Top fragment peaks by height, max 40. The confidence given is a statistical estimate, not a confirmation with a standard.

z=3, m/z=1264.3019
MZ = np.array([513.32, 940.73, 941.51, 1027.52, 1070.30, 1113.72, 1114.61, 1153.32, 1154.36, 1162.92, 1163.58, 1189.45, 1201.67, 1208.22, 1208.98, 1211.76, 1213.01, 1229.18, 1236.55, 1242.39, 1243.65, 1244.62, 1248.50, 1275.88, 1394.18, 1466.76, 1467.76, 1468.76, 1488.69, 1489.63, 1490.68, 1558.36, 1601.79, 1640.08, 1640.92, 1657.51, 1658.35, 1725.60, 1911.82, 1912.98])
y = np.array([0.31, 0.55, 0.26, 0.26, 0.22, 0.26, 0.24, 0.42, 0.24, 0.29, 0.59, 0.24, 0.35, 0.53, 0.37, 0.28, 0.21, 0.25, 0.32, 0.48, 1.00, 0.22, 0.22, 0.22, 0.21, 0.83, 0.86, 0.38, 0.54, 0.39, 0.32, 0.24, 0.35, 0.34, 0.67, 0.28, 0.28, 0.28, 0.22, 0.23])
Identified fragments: y5 at 513.32; y13 at 1466.76; y17^2 at 940.73; y20^2 +SGD at 1070.30; y31^2 at 1657.51; b10 at 1027.52; b19 at 1911.82; b22^2 +GEQ at 1113.72; b23^2 +V at 1162.92; b24^2 +P at 1211.76; b31^2 at 1640.08; y13+i at 1467.76; b19+i at 1912.98
Candidates, best first:
* LGHGLLSGEYSKPALESGDGEQVPEQKEVQDGIAPR, probable, 90%
Share of listed intensity explained: 33%
Source protein: Ubiquitin carboxyl-terminal hydrolase 5 (Usp5, P56399)
Residues: 380-415
Species: Mus musculus
Precursor neutral mass: 3789.884 Da
Order not shown by the fragments: L1-L5, L6-Y10, S11-E16, S17-D19, G20-Q22, E25-D31, G32-R36

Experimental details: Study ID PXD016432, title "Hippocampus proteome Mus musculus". Taxonomy: Mus musculus. Digest: trypsin. The fragmentation method was CID, and the measurements were made on Orbitrap Fusion ETD. Expect fragment mass errors of up to 0.5 m/z.